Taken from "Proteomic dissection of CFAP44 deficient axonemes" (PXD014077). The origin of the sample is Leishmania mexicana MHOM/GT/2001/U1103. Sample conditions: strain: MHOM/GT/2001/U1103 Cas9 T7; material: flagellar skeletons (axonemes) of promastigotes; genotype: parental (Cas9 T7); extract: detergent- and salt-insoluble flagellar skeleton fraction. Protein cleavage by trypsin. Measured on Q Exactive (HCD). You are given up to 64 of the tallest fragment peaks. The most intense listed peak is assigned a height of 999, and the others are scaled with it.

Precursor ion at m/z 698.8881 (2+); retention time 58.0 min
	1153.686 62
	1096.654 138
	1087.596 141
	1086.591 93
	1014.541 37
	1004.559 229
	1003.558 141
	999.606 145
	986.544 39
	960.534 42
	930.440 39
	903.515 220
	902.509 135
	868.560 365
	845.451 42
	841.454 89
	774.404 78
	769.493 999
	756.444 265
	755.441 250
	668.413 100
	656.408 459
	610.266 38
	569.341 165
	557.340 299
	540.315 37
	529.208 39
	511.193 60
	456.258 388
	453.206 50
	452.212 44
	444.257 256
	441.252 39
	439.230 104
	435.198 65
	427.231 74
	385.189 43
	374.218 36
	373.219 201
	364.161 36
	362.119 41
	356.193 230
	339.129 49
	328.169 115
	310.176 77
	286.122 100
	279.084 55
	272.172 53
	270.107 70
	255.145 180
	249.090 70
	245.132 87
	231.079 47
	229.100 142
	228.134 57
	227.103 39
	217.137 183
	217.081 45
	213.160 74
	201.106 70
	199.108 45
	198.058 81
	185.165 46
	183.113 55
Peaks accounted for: [(769.493, "y_7"), (656.408, "y_6"), (868.560, "y_8"), (557.340, "y_5"), (444.257, "y_4"), (356.193, "y_3-NH3"), (373.219, "y_3"), (999.606, "y_9"), (229.100, "int(PM)"), (1096.654, "y_10"), (328.169, "int(PMV)"), (286.122, "int(GPM)"), (427.231, "y_4-NH3"), (213.160, "int(VI)"), (201.106, "int(PM-CO)"), (270.107, "int(DGP)"), (1153.686, "y_11"), (511.193, "b_6-H2O"), (185.165, "int(VI-CO)"), (199.108, "int(PT)"), (385.189, "int(GPMV)"), (529.208, "b_6"), (441.252, "int(PMVI)"), (610.266, "b_7-H2O"), (540.315, "y_5-NH3")]
Shortlist:
  AGDGPMVIVLAPTR 98%
Modifications: none | Chemical formula: C61H105N17O18S | Calculated mass: 1395.7544 Da | Mass error: +5.2 ppm | Explained intensity: 51% | Bonds covered: 9 of 13 | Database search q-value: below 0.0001 | Protein's organism: Leishmania mexicana | Order not fixed by the main ion series: A1-D3, P12-R14
Probable co-eluting peptide: IMM[Oxidation]TFSVIPSPR (2+, m/z 697.86): b_2 245.132, y_2 272.172, y_4 456.258, y_5 569.341, y_6 668.413, y_7 755.441, y_8 902.509, y_9 1003.558